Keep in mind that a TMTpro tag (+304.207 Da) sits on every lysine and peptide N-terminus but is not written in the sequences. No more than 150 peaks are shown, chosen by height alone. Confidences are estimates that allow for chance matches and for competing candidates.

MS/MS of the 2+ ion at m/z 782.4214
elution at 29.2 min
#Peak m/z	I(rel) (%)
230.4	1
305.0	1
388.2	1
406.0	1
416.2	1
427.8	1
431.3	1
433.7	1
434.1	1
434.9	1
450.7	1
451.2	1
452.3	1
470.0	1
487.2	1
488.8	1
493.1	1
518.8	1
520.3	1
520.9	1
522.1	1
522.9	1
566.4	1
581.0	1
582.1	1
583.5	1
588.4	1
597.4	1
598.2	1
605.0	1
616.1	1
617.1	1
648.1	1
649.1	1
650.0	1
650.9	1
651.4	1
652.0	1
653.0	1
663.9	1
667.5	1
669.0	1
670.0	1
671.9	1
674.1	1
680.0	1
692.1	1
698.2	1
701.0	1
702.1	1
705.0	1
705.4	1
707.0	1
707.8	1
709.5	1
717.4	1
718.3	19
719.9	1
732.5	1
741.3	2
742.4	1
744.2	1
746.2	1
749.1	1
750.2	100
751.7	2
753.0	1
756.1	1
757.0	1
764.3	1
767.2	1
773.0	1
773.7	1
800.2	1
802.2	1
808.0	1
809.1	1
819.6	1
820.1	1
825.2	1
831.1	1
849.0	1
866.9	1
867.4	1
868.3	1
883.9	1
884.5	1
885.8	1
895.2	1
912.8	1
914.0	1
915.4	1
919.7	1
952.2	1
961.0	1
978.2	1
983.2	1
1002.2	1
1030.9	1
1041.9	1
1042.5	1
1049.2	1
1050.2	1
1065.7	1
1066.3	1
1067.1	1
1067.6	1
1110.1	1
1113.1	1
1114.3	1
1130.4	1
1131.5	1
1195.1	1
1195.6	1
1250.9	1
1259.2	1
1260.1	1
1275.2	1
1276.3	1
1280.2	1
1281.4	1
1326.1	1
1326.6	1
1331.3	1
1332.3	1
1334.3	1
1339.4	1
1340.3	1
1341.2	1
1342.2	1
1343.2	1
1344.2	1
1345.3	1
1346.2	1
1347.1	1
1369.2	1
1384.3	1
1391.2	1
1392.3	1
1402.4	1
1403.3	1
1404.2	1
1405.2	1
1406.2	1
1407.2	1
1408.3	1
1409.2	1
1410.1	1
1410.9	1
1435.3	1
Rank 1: EM(+15.99)VQSM(+15.99)AK
ID confidence: fairly confident
Molecular formula: C53[13C]14H116N12[15N]4O21S2; Theoretical neutral mass: 1562.8293 Da; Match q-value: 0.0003; Order taken from the database: E1-K8
Assignments: no assignments

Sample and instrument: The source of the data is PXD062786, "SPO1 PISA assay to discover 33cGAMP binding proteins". Origin (species): Bacillus phage SPO1. Experimental condition: material: phage-infected cell lysate; extract: soluble protein after heat treatment (PISA); multiplexed conditions: buffer control, 3′3′-cGAMP 200 µM, 3′3′-cGG 200 µM; heat gradient 48–58 °C. The protease here was trypsin. Fragment spectra were generated by CID and measured on Orbitrap Eclipse. Fragment m/z values are accurate only to about 0.5.